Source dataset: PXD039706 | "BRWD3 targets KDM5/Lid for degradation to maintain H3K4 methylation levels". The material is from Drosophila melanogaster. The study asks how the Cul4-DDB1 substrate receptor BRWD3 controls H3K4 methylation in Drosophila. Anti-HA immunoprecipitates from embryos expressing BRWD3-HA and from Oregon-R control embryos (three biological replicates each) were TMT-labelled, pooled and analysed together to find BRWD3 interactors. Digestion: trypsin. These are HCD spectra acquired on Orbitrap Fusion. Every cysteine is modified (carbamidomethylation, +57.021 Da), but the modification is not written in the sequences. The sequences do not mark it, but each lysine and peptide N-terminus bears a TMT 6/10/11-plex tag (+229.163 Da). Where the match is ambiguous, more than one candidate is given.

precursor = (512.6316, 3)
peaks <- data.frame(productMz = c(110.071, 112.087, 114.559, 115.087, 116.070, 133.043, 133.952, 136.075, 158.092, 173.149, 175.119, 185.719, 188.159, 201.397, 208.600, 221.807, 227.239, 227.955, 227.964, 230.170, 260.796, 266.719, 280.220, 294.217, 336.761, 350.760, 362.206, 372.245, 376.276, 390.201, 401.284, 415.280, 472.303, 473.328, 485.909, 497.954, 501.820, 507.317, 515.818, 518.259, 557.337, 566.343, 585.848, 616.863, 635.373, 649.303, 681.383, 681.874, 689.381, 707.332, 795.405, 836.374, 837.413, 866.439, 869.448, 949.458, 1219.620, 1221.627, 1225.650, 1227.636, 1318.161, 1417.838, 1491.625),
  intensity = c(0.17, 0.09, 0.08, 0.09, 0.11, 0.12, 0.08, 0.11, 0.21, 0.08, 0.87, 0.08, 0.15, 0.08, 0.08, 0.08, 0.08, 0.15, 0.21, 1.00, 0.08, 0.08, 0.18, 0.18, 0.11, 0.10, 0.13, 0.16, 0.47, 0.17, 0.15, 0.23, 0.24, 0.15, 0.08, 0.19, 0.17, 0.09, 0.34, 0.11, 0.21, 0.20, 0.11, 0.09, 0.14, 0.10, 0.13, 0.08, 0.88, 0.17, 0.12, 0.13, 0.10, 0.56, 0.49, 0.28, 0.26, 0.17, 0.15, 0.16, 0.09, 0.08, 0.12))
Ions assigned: y1+ at 175.119, y6+ at 707.332, y7+ at 836.374, y8+ at 949.458, b1++ at 294.217, b2++ at 350.760, b3++ at 415.280, b4++ at 472.303, b5++ at 515.818, b6++ at 566.343, b7++ at 616.863, b8++ at 681.383, y1-NH3+ at 158.092, b6-H2O++ at 557.337, Imm-R-NH3 at 112.087, intact tag at 230.170
Assignment: KLENSTTER
Conf.: secure, 99%
PTMs: only the fixed ones | Elemental formula: C59[13C]8H116N16[15N]2O22 | Share of listed intensity explained: 37% | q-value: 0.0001 | Protein: Eukaryotic translation initiation factor 4G1, isoform B (eIF4G1, A8DZ29) | Protein positions: 736-744 | Taxon: Drosophila melanogaster | Observed mass: 1534.873 Da | Order not shown by the fragments: none